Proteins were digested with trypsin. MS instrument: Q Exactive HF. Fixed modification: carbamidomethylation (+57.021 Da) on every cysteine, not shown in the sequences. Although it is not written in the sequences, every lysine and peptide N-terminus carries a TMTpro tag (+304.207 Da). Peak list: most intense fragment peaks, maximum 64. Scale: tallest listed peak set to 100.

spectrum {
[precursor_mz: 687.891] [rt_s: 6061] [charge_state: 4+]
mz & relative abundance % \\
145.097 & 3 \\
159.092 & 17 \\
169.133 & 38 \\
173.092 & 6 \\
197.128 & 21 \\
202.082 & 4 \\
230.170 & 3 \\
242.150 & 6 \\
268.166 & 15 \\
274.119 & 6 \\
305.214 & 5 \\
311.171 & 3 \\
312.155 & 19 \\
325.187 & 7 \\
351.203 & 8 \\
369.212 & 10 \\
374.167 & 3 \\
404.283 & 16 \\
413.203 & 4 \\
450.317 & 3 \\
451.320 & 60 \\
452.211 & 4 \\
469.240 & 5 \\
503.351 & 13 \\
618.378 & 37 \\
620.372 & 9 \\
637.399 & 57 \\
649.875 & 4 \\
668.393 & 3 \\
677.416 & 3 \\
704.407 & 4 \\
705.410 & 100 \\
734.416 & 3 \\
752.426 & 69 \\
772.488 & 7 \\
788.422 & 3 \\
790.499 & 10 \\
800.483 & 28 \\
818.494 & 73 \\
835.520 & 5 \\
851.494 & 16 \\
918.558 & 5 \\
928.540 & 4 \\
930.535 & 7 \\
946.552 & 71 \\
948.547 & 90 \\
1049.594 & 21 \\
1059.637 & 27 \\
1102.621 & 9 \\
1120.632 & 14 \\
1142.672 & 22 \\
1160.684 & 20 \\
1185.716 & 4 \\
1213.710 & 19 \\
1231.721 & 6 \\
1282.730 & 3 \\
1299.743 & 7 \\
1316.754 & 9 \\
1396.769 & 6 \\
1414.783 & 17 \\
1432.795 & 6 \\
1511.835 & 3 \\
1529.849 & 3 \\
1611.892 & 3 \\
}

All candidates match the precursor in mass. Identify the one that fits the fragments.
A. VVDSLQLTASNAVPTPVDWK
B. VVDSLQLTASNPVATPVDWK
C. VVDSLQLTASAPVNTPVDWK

B, peptide VVDSLQLTASNPVATPVDWK. b and y ions that find a matching peak: 17 for A, 19 for B and 15 for C.

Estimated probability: 99%
Fragment assignments:
mz,ion
145.097,int(TA-CO)
159.092,immonium W
169.133,int(PV-CO)
173.092,int(TA)
197.128,int(PV)
202.082,int(SN)
242.150,int(LQ)
268.166,int(PVA)
305.214,intact tag
311.171,int(NPV)
312.155,int(PVD)
369.212,int(PVAT)
374.167,int(TASN)
404.283,b1
413.203,int(TPVD)
451.320,y1
503.351,b2
618.378,b3
620.372,y2-NH3
637.399,y2
649.875,y9-H2O^2
677.416,a4
705.410,b4
734.416,y3-H2O
752.426,y3
790.499,a5
800.483,b5-H2O
818.494,b5
851.494,y4
918.558,a6
928.540,b6-H2O
930.535,y5-H2O
946.552,b6
948.547,y5
1049.594,y6
1059.637,b7
1102.621,y7-H2O
1120.632,y7
1142.672,b8-H2O
1160.684,b8
1213.710,b9-H2O
1231.721,b9
1316.754,y9
1414.783,b11-H2O
1432.795,b11
1511.835,b12-H2O
1529.849,b12
1611.892,b13-NH3